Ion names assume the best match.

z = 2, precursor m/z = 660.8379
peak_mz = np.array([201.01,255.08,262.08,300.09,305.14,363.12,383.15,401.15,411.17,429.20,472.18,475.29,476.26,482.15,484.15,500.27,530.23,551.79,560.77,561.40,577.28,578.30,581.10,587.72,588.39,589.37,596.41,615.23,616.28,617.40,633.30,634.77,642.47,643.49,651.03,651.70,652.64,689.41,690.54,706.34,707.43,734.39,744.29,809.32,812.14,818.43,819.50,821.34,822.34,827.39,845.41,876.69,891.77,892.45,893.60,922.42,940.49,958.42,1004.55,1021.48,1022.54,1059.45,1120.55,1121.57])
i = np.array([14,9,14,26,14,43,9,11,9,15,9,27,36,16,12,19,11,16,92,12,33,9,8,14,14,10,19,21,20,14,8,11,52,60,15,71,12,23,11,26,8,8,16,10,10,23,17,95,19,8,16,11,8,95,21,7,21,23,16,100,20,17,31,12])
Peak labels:
m/z 201.01: b2
m/z 262.08: y2
m/z 300.09: b3
m/z 363.12: y3
m/z 401.15: a4
m/z 411.17: b4-H2O
m/z 429.20: b4
m/z 472.18: a5
m/z 476.26: y4
m/z 482.15: b5-H2O
m/z 500.27: b5
m/z 560.77: y10++
m/z 577.28: y5
m/z 578.30: y5 isotope
m/z 615.23: b6
m/z 651.70: precursor-H2O++
m/z 706.34: y6
m/z 707.43: y6 isotope
m/z 744.29: b7
m/z 821.34: y7
m/z 822.34: y7 isotope
m/z 827.39: b8-H2O
m/z 845.41: b8
m/z 892.45: y8
m/z 893.60: y8 isotope
m/z 940.49: b9-H2O
m/z 958.42: b9
m/z 1021.48: y9
m/z 1022.54: y9 isotope
m/z 1059.45: b10
m/z 1120.55: y10
m/z 1121.57: y10 isotope
Peptide candidates:
#1 SLVEADETITSR - secure
Modifications: none
Molecular formula: C54H93N15O23
Theoretical neutral mass: 1319.6569 Da
Precursor error: +3.3 ppm
Share of listed intensity explained: 65%
Backbone bonds with an ion: 9 of 11
Protein match: Adenylosuccinate lyase (HNR31_003655, A0A7W0C076)
Location: 391-402
Neutral mass: 1319.661 Da
Stretches of unproven order: S1-L2, S11-R12

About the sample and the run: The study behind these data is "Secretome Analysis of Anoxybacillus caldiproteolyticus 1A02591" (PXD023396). Sample source (organism): Thermaerobacillus caldiproteolyticus. Conditions of this sample: strain: 1A02591; material: culture supernatant (secretome); medium: casein medium (0.3% casein, 0.2% yeast extract, artificial seawater, pH 7.5); time: 12 h growth at 55°C; extract: TCA/acetone precipitated proteins, trypsin digest; genome: JAEILW000000000. Digestion: trypsin. The peptide ions were fragmented by CID; the mass spectrometer was LTQ Orbitrap Elite. Fragment m/z values are accurate only to about 0.5.